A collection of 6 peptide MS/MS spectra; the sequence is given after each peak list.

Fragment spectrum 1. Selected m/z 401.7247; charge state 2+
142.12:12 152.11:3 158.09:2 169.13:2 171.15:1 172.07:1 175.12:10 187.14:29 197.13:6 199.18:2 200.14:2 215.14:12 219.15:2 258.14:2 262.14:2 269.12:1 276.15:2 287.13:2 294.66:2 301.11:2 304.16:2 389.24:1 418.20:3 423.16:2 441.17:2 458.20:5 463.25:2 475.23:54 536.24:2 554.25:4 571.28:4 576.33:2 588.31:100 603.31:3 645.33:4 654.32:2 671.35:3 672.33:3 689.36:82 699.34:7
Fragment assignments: y1 +R at 175.12 | y2 +E at 304.16 | y3 +N at 418.20 | y4 +G at 475.23 | y5 +I at 588.31 | y5²⁺ at 294.66 | y6 +T at 689.36 | b2 +IT at 215.14 | y1-NH3 at 158.09 | y2-NH3 at 287.13 | y4-NH3 at 458.20 | y5-NH3 at 571.28 | y6-H2O at 671.35 | y6-NH3 at 672.33 | b2-H2O at 197.13 | a2 at 187.14 | internal GN at 172.07 | internal GNE at 301.11
Proposed peptide: ITIGNER
Estimated confidence: 99%
Alternatives: none
Molecular formula: C33H59N11O12
Calculated mass: 801.4345 Da
Precursor error: +0.5 ppm

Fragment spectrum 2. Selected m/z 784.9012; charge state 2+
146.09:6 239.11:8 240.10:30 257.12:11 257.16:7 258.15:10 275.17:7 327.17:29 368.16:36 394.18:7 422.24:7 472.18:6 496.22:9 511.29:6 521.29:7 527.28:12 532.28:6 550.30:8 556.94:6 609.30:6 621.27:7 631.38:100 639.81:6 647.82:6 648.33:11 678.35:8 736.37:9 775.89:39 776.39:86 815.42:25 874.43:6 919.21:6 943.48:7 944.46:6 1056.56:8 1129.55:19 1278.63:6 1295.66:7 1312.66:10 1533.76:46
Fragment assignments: y2 +QK at 275.17 | y3 +F at 422.24 | y4 +Q at 550.30 | y5 +Q at 678.35 | y6 +H at 815.42 | y7 +Q at 943.48 | y8 +L at 1056.56 | y10 +QQ at 1312.66 | b2 +QQ at 257.12 | b10²⁺ at 647.82 | y2-H2O at 257.16 | y2-NH3 at 258.15 | y10-NH3 at 1295.66 | y10-NH3²⁺ at 648.33 | b2-H2O at 239.11 | b2-NH3 at 240.10 | b3-NH3 at 368.16 | b4-NH3 at 496.22 | b5-NH3 at 609.30 | b6-H2O at 736.37 | b9-H2O at 1129.55 | p-H2O²⁺ at 775.89 | p-NH3²⁺ at 776.39 | internal QHQ at 394.18
Proposed peptide: QQQQLQHQQFQK
Estimated confidence: 99%
Alternatives: none
Molecular formula: C67H105N23O21
Calculated mass: 1567.7855 Da
Precursor error: +1.5 ppm
Taxon: Homo sapiens

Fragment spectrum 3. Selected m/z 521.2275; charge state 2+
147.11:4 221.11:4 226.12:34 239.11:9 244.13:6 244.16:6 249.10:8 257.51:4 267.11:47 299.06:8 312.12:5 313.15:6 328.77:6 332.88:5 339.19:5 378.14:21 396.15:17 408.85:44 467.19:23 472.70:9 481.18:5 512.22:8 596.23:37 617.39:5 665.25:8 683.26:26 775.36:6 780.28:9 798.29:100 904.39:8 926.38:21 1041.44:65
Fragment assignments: y2 +KP at 244.16 | y8 at 904.39 | b2 +HE at 267.11 | b3 +E at 396.15 | b4 +A at 467.19 | b5 +E at 596.23 | b6 +S at 683.26 | b7 +D at 798.29 | b8 +K at 926.38 | b2-H2O at 249.10 | b3-H2O at 378.14 | b6-H2O at 665.25 | b7-H2O at 780.28 | a2 at 239.11 | p-H2O²⁺ at 512.22 | p at 1041.44 | internal DK at 244.13
Proposed peptide: HEEAESDKP
Estimated confidence: 99%
Alternatives: none
Molecular formula: C42H64N12O19
Calculated mass: 1040.4411 Da
Precursor error: -0.6 ppm
Taxon: Homo sapiens

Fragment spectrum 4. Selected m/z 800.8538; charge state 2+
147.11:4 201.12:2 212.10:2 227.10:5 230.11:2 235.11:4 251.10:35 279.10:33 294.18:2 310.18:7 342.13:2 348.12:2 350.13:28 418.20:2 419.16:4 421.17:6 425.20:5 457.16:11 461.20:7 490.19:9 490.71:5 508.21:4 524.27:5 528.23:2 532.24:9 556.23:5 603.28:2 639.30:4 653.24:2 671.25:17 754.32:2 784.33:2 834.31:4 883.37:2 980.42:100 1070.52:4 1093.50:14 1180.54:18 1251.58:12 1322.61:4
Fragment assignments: y1 +K at 147.11 | y2 +Y at 310.18 | y3 +D at 425.20 | y4 +V at 524.27 | y5 +D at 639.30 | y6 +D at 754.32 | y7 +E at 883.37 | y8 +P at 980.42 | y8²⁺ at 490.71 | y9 +L at 1093.50 | y10 +S at 1180.54 | y11 +A at 1251.58 | y12 +A at 1322.61 | b2 +DY at 279.10 | b3 +A at 350.13 | b4 +A at 421.17 | b5 +S at 508.21 | b5-H2O at 490.19 | b6-H2O at 603.28 | a2 at 251.10 | internal SL at 201.12 | internal AAS-H2O at 212.10 | internal PE at 227.10 | internal AAS at 230.11 | internal YA at 235.11 | internal PED at 342.13 | internal PEDD at 457.16 | internal PEDDV at 556.23 | internal PEDDVD at 671.25
Proposed peptide: DYAASLPEDDVDYK
Estimated confidence: 99%
Alternatives: none
Molecular formula: C70H101N15O28
Calculated mass: 1599.6940 Da
Precursor error: -0.6 ppm
Taxon: Homo sapiens

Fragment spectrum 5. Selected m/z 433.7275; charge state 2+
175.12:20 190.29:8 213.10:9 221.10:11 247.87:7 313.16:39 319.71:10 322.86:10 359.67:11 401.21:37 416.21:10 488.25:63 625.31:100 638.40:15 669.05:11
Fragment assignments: y1 +R at 175.12 | y3 +PE at 401.21 | y4 +S at 488.25 | y5 +H at 625.31 | y5²⁺ at 313.16
Proposed peptide: IQHSPER
Estimated confidence: 99%
Alternatives: none
Molecular formula: C36H59N13O12
Calculated mass: 865.4406 Da
Precursor error: -0.2 ppm
Taxon: Homo sapiens

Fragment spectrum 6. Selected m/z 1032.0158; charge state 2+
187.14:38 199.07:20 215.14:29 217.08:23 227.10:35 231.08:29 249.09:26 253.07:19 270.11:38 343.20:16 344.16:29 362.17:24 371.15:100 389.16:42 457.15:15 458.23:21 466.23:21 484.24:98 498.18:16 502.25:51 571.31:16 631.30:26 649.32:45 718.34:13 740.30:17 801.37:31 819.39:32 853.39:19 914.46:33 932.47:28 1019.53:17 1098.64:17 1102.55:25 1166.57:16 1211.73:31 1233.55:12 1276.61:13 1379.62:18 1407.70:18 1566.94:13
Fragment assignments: b2 +DT at 217.08 | b4 +AT at 389.16 | b5 +L at 502.25 | b6 +F at 649.32 | b13 at 1407.70 | b2-H2O at 199.07 | b3-H2O at 270.11 | b4-H2O at 371.15 | b5-H2O at 484.24 | b6-H2O at 631.30 | b7-H2O at 718.34 | b8-H2O at 819.39 | b9-H2O at 932.47 | b12-H2O at 1276.61 | internal TL-CO at 187.14 | internal TL at 215.14 | internal M[Oxidation]T-H2O at 231.08 | internal M[Oxidation]T at 249.09 | internal TQL at 343.20 | internal LM[Oxidation]T-H2O at 344.16 | internal LM[Oxidation]T at 362.17 | internal LDTQ at 458.23
Proposed peptide: DTATLFSTLDTQLLM[Oxidation]TLY
Estimated confidence: 90%
Alternatives: none
Molecular formula: C92H147N19O32S
Calculated mass: 2062.0180 Da
Precursor error: -0.5 ppm
Taxon: Homo sapiens

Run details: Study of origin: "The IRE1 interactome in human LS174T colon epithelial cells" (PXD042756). Sample origin: Homo sapiens. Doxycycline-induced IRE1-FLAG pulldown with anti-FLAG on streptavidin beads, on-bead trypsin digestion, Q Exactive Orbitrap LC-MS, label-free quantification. Proteolytic enzyme: trypsin. The instrument used was Q Exactive. Fragment m/z values are singly charged equivalents where a charge could be assigned, and as recorded otherwise.